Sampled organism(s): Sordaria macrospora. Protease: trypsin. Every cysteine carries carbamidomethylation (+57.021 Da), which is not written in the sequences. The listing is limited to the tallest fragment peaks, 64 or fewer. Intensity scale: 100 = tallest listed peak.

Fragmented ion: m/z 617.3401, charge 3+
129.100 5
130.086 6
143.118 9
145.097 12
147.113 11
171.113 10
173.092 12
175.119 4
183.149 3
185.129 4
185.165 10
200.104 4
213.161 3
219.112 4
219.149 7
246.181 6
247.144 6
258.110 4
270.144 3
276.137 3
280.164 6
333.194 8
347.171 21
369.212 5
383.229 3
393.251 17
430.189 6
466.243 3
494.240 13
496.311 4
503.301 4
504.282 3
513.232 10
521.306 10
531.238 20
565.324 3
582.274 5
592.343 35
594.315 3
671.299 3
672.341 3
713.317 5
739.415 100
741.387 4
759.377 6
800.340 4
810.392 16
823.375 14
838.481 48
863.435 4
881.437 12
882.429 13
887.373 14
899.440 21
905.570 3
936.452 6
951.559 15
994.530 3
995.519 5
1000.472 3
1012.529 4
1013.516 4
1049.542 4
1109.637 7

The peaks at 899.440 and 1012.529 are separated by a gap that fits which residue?
A gap of 113.089 fits leucine or isoleucine (L/I), residue mass 113.084.

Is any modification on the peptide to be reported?
No, none.

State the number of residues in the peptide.
The peptide has 17 residues.

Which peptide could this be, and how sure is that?
TAEQTPLSALVFAQFVK, 99%

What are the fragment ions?
* 147.113 = y1
* 246.181 = y2
* 393.251 = y3
* 521.306 = y4
* 592.343 = y5
* 739.415 = y6
* 838.481 = y7
* 951.559 = y8
* 1109.637 = y10
* 173.092 = b2
* 430.189 = b4
* 531.238 = b5
* 741.387 = b7
* 899.440 = b9
* 1012.529 = b10
* 130.086 = y1-NH3
* 504.282 = y4-NH3
* 503.301 = y9-NH3++
* 513.232 = b5-H2O
* 810.392 = b8-H2O
* 881.437 = b9-H2O
* 882.429 = b9-NH3
* 994.530 = b10-H2O
* 995.519 = b10-NH3
* 145.097 = a2
* 185.129 = internal AL
* 185.165 = internal LV-CO
* 200.104 = internal AQ
* 213.161 = internal LV
* 219.112 = internal FA
* 219.149 = internal VF-CO
* 247.144 = internal VF
* 258.110 = internal EQ
* 347.171 = internal FAQ
* 369.212 = internal PLSA
* 494.240 = internal FAQF
Apparently also in the isolation window: GLANPTALLLSSMM[+15.9949]M[+15.9949]LR [z=3] - b2 171.113, y1 175.119, y4 582.274, y5 713.317, y6 800.340, y7 887.373